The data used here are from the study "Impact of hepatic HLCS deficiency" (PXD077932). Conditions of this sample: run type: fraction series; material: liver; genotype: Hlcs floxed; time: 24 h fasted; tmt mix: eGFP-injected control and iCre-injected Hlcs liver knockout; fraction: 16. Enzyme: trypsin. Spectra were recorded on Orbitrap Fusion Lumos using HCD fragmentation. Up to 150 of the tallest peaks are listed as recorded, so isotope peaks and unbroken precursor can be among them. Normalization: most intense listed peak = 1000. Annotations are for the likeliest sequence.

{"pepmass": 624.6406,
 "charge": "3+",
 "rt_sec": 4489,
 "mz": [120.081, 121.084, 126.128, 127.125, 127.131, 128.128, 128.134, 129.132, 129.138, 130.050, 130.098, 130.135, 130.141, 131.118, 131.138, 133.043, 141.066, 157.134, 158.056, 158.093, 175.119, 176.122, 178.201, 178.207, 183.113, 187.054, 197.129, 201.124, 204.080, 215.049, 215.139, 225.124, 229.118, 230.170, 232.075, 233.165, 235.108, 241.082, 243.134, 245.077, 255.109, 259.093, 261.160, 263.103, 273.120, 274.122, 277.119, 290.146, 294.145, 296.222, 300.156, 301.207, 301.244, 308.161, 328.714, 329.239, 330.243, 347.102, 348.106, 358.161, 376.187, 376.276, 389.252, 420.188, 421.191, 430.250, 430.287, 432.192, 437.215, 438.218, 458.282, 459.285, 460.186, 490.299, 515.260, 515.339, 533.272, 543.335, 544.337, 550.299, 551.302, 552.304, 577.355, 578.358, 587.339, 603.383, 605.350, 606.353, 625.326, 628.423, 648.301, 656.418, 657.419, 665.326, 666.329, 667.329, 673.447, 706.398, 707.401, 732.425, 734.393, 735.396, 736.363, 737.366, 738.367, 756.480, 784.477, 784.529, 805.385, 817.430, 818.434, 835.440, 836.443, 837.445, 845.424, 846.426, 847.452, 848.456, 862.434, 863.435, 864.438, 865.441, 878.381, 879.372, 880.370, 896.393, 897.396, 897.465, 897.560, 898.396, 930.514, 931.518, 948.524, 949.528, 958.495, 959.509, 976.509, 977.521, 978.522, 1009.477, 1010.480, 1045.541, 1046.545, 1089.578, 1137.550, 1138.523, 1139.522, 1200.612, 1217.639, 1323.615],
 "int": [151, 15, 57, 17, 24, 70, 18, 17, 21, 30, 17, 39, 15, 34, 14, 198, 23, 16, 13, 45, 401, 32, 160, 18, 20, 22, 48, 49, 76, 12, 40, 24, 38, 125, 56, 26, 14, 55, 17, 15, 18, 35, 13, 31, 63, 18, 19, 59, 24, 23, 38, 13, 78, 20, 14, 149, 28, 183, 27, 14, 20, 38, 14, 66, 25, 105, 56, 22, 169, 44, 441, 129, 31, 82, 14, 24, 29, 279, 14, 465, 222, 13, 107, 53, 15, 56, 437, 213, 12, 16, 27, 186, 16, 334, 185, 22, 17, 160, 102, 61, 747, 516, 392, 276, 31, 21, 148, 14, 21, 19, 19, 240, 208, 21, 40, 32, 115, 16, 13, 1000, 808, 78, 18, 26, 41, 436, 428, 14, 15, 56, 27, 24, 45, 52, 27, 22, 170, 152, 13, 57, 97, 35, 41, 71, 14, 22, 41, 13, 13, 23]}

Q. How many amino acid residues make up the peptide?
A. Peptide length = 13 residues.

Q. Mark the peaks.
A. imm. F = 120.081; imm. F isotope = 121.084; reporter = 126.128; reporter = 127.125; reporter = 127.131; reporter = 128.128; reporter = 128.134; reporter = 129.132; reporter = 129.138; reporter = 130.135; reporter = 130.141; reporter = 131.138; imm. C(cam) = 133.043; y1-NH3 = 158.093; y1 = 175.119; y1 isotope = 176.122; internal DL-CO = 201.124; internal C[+57.0215]A-CO = 204.080; internal EL-CO = 215.139; internal EL-H2O = 225.124; internal DL = 229.118; intact tag = 230.170; internal C[+57.0215]A = 232.075; internal LF-CO = 233.165; internal FD-CO = 235.108; internal EE-H2O = 241.082; internal EL = 243.134; internal EE = 259.093; internal LF = 261.160; internal FD = 263.103; y2-NH3 = 273.120; internal LC[+57.0215] = 274.122; internal EF = 277.119; y2 = 290.146; internal ADL = 300.156; a1 = 301.244; b1 = 329.239; b1 isotope = 330.243; internal C[+57.0215]AD = 347.102; internal C[+57.0215]AD isotope = 348.106; internal DLF = 376.187; y3-NH3 = 420.188; y3-NH3 isotope = 421.191; a2 = 430.287; y3 = 437.215; y3 isotope = 438.218; b2 = 458.282; b2 isotope = 459.285; internal LC[+57.0215]AD = 460.186; y4-NH3 = 533.272; y4 = 550.299; y4 isotope = 551.302; y4 2nd isotope = 552.304; a3 = 577.355; a3 isotope = 578.358; b3-H2O = 587.339; b3 = 605.350; b3 isotope = 606.353; y5-NH3 = 648.301; y5 = 665.326; y5 isotope = 666.329; y5 2nd isotope = 667.329; a4 = 706.398; a4 isotope = 707.401; b4 = 734.393; b4 isotope = 735.396; y6 = 736.363; y6 isotope = 737.366; y6 2nd isotope = 738.367; a5 = 835.440; a5 isotope = 836.443; a5 2nd isotope = 837.445; b5-H2O = 845.424; b5-H2O isotope = 846.426; b5 = 863.435; b5 isotope = 864.438; b5 2nd isotope = 865.441; y7-H2O = 878.381; y7-NH3 = 879.372; y7 = 896.393; y7 isotope = 897.396; y7 2nd isotope = 898.396; y8 = 1009.477; y9 = 1138.523

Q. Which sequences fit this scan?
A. [+229.1629]-VEFEELC[+57.0215]ADLFDR
Confidence: 0.99
Could also be: none found
Apparently also in the isolation window: [+229.1629]-AELIQLEDEITTLR (3+), giving y3 = 389.252; b2 = 430.250; y4 = 490.299; b3 = 543.335; y5 = 603.383; b4 = 656.418; y6 = 732.425; b5 = 784.477; y7 = 847.452; b6 = 897.560; y9 = 1089.578; y10 = 1217.639